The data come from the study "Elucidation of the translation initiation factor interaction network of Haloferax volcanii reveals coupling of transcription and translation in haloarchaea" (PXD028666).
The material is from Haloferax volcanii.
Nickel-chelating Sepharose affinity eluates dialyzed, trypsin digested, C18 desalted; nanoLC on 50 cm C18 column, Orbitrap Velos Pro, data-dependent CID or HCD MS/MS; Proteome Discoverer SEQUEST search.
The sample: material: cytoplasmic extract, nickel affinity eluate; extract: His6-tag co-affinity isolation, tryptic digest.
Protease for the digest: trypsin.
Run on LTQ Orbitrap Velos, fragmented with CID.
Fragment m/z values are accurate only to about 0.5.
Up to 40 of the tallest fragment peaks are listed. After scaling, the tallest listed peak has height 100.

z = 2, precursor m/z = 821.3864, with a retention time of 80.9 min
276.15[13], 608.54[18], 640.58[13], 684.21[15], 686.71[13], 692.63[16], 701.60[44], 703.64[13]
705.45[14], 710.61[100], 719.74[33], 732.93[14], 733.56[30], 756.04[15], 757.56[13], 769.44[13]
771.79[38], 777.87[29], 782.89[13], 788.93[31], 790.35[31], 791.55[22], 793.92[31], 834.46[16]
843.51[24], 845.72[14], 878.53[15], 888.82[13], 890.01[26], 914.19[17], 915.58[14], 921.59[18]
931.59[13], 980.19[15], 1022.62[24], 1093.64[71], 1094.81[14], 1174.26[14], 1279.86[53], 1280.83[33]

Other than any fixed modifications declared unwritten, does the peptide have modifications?
Modifications to report: none.

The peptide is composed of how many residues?
The peptide has 14 residues.

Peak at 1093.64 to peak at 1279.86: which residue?
A residue mass of 186.08, that of tryptophan (W), matches the observed gap of 186.22.

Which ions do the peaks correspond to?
{"y2 +AW": 276.15, "y13^2": 771.79, "b6": 733.56, "b7 +T": 834.46, "b8 +S": 921.59, "b9 +T": 1022.62, "b10 +A": 1093.64, "b11 +W": 1279.86, "b11^2": 640.58, "b13^2 +SA": 719.74, "a6": 705.45, "b10 iso1": 1094.81, "b11 iso1": 1280.83}

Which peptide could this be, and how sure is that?
1) VYARDQTSTAWSAW (confidence 0.99)

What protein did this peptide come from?
Zinc finger protein (JK351_07170, A0A8T5C085), residues 205 to 218; the same sequence is also encoded elsewhere (other genes: 1).

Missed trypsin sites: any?
Yes: after R4 (1 in all).

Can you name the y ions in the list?
y2 and y13.

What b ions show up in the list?
b6, b7, b8, b9, b10, b11 and b13.